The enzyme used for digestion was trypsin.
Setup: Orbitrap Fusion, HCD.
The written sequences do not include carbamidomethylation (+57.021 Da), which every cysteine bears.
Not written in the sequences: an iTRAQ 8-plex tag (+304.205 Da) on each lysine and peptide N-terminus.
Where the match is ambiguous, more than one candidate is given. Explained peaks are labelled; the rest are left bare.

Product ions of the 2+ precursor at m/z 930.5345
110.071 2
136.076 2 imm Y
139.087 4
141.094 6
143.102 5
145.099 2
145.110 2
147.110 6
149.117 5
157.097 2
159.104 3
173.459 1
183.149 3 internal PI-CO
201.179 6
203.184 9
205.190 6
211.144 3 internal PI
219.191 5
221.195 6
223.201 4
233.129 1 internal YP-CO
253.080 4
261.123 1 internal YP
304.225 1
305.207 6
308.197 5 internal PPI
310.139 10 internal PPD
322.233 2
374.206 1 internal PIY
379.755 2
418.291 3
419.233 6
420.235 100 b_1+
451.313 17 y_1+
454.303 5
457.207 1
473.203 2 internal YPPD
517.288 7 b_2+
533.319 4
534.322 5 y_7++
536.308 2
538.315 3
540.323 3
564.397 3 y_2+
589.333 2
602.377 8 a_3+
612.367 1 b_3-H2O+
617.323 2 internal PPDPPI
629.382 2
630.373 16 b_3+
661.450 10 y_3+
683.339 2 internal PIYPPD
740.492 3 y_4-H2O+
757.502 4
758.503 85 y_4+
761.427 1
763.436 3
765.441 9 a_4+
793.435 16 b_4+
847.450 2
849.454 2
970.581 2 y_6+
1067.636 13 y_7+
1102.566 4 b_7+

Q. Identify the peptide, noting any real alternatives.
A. DPIYPPDPPIK
Estimated confidence: firm

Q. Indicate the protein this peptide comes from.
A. Titin (A0A480SN35), residues 10782 to 10792 (other genes whose proteins hold it: 19).

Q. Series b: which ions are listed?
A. b1, b2, b3, b4 and b7.

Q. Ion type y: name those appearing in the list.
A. y1, y2, y3, y4, y6 and y7.

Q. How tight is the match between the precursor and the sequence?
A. The calculated m/z equals 930.5400; accordingly, the error equals -5.9 ppm.